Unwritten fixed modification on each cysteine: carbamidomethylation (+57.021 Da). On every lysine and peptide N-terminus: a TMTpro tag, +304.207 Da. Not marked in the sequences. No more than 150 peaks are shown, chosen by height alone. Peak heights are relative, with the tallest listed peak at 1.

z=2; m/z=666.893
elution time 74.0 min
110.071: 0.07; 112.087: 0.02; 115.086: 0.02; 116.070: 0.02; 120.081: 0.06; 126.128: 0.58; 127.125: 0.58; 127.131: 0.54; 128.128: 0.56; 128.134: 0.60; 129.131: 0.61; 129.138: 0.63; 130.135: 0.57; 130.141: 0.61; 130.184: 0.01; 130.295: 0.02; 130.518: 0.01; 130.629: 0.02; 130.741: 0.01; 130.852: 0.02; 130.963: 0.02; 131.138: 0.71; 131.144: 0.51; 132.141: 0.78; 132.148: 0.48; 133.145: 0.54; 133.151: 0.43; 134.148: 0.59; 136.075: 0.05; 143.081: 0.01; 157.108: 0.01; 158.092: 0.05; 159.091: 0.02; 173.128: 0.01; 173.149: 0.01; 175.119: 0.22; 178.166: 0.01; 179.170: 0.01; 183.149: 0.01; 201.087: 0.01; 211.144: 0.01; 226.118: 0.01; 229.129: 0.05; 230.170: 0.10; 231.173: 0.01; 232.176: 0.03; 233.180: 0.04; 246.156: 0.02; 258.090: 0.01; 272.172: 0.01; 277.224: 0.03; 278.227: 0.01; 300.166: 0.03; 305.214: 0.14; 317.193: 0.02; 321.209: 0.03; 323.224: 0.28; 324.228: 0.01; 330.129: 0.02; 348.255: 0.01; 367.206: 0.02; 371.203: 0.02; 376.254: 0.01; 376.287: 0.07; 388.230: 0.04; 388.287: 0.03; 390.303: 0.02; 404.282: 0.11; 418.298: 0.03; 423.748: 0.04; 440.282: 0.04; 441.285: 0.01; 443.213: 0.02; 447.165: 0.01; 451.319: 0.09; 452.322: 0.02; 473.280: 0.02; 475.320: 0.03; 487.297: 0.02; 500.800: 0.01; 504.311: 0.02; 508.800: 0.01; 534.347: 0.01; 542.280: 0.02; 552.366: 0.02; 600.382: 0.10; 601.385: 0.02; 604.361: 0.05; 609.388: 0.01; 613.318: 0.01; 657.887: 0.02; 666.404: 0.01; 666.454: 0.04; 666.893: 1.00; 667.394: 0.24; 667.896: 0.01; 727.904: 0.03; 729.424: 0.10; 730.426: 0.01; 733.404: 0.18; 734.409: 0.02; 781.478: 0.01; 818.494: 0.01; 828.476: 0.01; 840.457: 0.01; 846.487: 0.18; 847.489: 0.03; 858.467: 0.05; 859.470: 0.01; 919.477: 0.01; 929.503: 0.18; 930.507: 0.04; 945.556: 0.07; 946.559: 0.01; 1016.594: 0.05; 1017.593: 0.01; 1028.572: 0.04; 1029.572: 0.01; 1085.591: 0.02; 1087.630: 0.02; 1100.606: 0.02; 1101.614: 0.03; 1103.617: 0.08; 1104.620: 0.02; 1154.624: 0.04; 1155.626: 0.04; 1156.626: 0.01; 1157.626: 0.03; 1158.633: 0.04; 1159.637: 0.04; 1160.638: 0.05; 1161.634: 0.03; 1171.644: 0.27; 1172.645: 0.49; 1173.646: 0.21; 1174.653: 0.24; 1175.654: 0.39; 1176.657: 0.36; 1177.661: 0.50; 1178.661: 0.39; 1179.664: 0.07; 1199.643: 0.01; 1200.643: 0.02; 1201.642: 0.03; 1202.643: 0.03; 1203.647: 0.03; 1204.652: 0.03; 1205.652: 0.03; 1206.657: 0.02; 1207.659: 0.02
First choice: VAEELVAAAR, secure, 99%
Molecular formula: C52[13C]7H102N14[15N]2O18
Calculated mass: 1331.7734 Da
Bonds covered: 9 of 9
Protein: Protein phosphatase 1F (PPM1F, P49593)
Residues: 389-398
Organism: Homo sapiens
Order taken from the database: none
Marked peaks: y1+ (175.119); y2+ (246.156); y3+ (317.193); y4+ (388.230); y5+ (487.297); y6+ (600.382); y7+ (729.424); y8+ (858.467); y9+ (929.503); b1+ (404.282); b2+ (475.320); b3+ (604.361); b4+ (733.404); b5+ (846.487); b6+ (945.556); b7+ (1016.594); b8+ (1087.630); y1-H2O+ (157.108); y1-NH3+ (158.092); y2-NH3+ (229.129); y3-NH3+ (300.166); y4-NH3+ (371.203); y8-H2O+ (840.457); b5-H2O+ (828.476); a1+ (376.287); a5+ (818.494); precursor-H2O++ (657.887); precursor++ (666.893); internal AEE (330.129); internal AEEL (443.213); immonium R-NH3 (112.087); cleaved tag (305.214); reporter (126.128); reporter (127.125); reporter (127.131); reporter (128.128); reporter (128.134); reporter (129.131); reporter (129.138); reporter (130.135); reporter (130.141); reporter (131.138); reporter (131.144); reporter (132.141); reporter (132.148); reporter (133.145); reporter (133.151); reporter (134.148); y6+ isotope (601.385); precursor++ isotope (667.394); precursor++ 2nd isotope (667.896); y7+ isotope (730.426); b4+ isotope (734.409); b5+ isotope (847.489); y8+ isotope (859.470); y9+ isotope (930.507); b6+ isotope (946.559); b7+ isotope (1017.593)

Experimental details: The sample was sourced from Homo sapiens. The digestion used trypsin. Mass spectrometer: Orbitrap Exploris 480. Fragmentation method: HCD.